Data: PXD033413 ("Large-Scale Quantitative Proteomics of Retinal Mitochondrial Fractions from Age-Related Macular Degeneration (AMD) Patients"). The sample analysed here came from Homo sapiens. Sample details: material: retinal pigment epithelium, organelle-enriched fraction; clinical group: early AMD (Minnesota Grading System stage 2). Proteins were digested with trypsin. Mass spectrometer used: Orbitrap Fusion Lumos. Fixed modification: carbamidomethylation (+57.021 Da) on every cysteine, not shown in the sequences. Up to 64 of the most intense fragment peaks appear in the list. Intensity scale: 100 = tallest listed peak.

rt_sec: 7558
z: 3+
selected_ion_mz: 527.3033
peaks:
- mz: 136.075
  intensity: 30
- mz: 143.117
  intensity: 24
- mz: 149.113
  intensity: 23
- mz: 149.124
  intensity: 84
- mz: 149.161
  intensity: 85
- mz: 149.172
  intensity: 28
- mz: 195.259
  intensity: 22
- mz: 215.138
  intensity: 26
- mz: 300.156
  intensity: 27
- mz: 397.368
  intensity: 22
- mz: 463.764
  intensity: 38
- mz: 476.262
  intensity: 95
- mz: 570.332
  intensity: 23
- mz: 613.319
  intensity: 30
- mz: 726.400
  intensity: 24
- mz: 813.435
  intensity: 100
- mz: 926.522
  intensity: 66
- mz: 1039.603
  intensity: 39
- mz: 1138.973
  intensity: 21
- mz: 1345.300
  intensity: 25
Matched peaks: [(476.262, "y4"), (613.319, "y5 +H"), (726.400, "y6 +L"), (813.435, "y7 +S"), (926.522, "y8 +L"), (463.764, "y8²⁺"), (1039.603, "y9 +L"), (300.156, "int. GIE")]
Hits: {"AGIEAVLLSLHPGFR": "90%"}
Modified residues: none; Formula: C73H118N20O19; Precursor mass error: -0.1 ppm; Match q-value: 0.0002; Observed mass: 1578.888 Da